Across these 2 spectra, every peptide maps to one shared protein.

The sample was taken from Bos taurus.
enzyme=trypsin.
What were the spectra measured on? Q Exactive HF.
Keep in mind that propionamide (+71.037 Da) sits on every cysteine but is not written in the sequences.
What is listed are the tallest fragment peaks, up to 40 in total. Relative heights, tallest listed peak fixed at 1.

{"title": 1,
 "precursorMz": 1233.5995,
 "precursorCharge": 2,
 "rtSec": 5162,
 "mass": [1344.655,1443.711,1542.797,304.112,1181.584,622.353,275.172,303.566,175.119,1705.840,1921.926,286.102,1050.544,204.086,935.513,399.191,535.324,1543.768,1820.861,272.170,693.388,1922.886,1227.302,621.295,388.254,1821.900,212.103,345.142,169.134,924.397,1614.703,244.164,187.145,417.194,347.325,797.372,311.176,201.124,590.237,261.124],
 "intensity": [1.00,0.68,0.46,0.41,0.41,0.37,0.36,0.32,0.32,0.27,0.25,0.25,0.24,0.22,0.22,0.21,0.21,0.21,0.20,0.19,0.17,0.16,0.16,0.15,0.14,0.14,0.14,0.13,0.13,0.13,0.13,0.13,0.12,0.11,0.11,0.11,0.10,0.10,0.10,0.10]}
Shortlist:
1) SDTIQTDYVVYMDELASFIGAK, probability 90%
Explained peaks: 201.124 -> y2-NH3 | 275.172 -> y3 | 286.102 -> b3-H2O | 304.112 -> b3 | 345.142 -> int. QTD | 388.254 -> y4 | 399.191 -> b4-H2O | 417.194 -> b4 | 535.324 -> y5 | 622.353 -> y6 | 693.388 -> y7 | 924.397 -> b8 | 935.513 -> y9 | 1050.544 -> y10 | 1181.584 -> y11 | 1344.655 -> y12 | 1443.711 -> y13 | 1542.797 -> y14 | 1705.840 -> y15 | 1820.861 -> y16 | 1921.926 -> y17

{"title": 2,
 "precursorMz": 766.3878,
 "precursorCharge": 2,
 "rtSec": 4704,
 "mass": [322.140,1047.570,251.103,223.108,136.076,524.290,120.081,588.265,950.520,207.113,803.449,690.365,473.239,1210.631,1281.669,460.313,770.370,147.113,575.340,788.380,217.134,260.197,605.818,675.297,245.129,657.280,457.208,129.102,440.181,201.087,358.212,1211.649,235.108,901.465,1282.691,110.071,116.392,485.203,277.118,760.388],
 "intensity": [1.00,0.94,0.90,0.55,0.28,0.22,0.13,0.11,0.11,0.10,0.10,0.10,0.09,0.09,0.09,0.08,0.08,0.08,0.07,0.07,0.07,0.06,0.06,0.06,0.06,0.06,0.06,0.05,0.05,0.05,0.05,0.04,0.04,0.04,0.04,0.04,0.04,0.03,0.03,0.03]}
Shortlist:
1) SYAYPFLDDSIIK, probability 99%
Explained peaks: 120.081 -> Imm-F | 129.102 -> y1-H2O | 136.076 -> Imm-Y | 147.113 -> y1 | 207.113 -> int. YA-CO | 217.134 -> int. PF-CO | 223.108 -> a2 | 235.108 -> int. YA | 245.129 -> int. PF | 251.103 -> b2 | 260.197 -> y2 | 322.140 -> b3 | 358.212 -> int. PFL | 457.208 -> a4 | 460.313 -> y4 | 473.239 -> int. PFLD | 485.203 -> b4 | 524.290 -> y9++ | 575.340 -> y5 | 588.265 -> int. PFLDD | 605.818 -> y10++ | 675.297 -> int. PFLDDS | 690.365 -> y6 | 803.449 -> y7 | 950.520 -> y8 | 1047.570 -> y9 | 1210.631 -> y10 | 1281.669 -> y11

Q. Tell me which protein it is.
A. Flavin-containing monooxygenase 3 (FMO3, Q8HYJ9).

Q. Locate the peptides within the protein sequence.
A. SYAYPFLDDSIIK (332-344), SDTIQTDYVVYMDELASFIGAK (423-444).

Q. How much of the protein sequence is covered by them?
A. 35 of its 532 residues (7%).